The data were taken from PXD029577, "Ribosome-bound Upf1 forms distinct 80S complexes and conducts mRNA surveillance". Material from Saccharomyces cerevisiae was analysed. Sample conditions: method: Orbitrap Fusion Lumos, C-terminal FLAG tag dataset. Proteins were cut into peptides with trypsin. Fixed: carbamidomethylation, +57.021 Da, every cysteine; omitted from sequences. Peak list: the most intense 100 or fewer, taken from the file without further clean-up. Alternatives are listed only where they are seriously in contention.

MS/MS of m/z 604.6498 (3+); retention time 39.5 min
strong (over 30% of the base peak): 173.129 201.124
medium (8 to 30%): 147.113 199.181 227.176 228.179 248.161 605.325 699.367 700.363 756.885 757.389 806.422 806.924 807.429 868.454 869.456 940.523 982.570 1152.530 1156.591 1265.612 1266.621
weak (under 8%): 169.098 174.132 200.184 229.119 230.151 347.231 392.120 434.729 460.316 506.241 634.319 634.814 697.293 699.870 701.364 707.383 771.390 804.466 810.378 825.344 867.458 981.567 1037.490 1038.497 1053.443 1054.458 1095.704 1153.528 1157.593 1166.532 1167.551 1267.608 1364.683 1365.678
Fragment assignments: y1 +K 147.113, y2 +T 248.161, y3 +V 347.231, y4 +I 460.316, y8 940.523, y10 +SE 1156.591, y12(2+) +LQ 699.367, y13(2+) +D 756.885, y14(2+) +V 806.422, b2 +SL 201.124, y2-H2O 230.151, y11-NH3 1267.608, y11-NH3(2+) 634.319, a2 173.129, internal DL 229.119, a2 M+1 174.132, y12(2+) M+1 699.870, y13(2+) M+1 757.389, y14(2+) M+1 806.924, y14(2+) M+2 807.429, y10 M+1 1157.593
Ranking:
1. SLVDLQSEHDLDIVTK (firm)
Modifications: none
Formula: C78H130N20O29
Calculated monoisotopic mass: 1810.9313 Da
Mass error: -2.0 ppm
Source protein: Nucleoporin NUP120 (NUP120, P35729)
Position in protein: 385-400
Residues whose order the peaks leave open: S1-L2, L5-Q6, S7-E8, H9-D12